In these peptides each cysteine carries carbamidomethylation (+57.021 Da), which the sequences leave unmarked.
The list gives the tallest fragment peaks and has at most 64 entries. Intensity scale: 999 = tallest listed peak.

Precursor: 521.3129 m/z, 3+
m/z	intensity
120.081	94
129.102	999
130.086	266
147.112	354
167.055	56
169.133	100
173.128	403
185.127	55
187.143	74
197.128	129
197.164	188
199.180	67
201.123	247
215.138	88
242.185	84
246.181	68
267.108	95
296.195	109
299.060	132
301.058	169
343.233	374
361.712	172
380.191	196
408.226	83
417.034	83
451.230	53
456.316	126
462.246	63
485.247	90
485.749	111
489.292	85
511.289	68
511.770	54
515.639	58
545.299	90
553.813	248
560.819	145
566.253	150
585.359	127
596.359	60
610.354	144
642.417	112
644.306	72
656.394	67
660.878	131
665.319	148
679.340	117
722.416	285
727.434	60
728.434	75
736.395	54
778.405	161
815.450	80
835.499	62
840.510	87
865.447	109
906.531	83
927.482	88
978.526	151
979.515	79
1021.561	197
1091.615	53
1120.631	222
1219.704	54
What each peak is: y1 +K 147.112, y2 +V 246.181, y4 +IP 456.316, y5 +E 585.359, y6 +H 722.416, y6++ 361.712, y7 +L 835.499, y8 +A 906.531, y9 +D 1021.561, y9++ 511.289, y10 +V 1120.631, y10++ 560.819, y12++ +TV 660.878, b2 +KI 242.185, b3 +T 343.233, b6 +VVD 656.394, b7 +A 727.434, b8 +L 840.510, b9++ +H 489.292, b10++ +E 553.813, b11 +I 1219.704, b11++ 610.354, y1-H2O 129.102, y1-NH3 130.086, b10-NH3++ 545.299, precursor-NH3+++ 515.639, internal PV-CO 169.133, internal TV-CO 173.128, internal AL 185.127, internal IT-CO 187.143, internal PV 197.128, internal TV 201.123, internal IT 215.138, internal HE 267.108, internal LHE 380.191, internal ALHE 451.230
Rank 1: KITVVDALHEIPVK
Estimated probability: 99%
Also possible: none close
Elemental formula: C72H124N18O20 | Intensity explained: 68% | Cleavages seen: 12 of 13 | Species: Homo sapiens | Order not fixed by the main ion series: K1-I2

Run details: Sample: Homo sapiens. The study compares the secreted proteins (secretome) of parental MDA-MB-231 breast cancer cells and a bone-tropic subclone (1833). Both were grown under normoxia or hypoxia for 24 h. Conditioned media were analysed by label-free proteomics (two repeats) and by SILAC with standard and reverse labelling (two repeats). Fragmentation: HCD.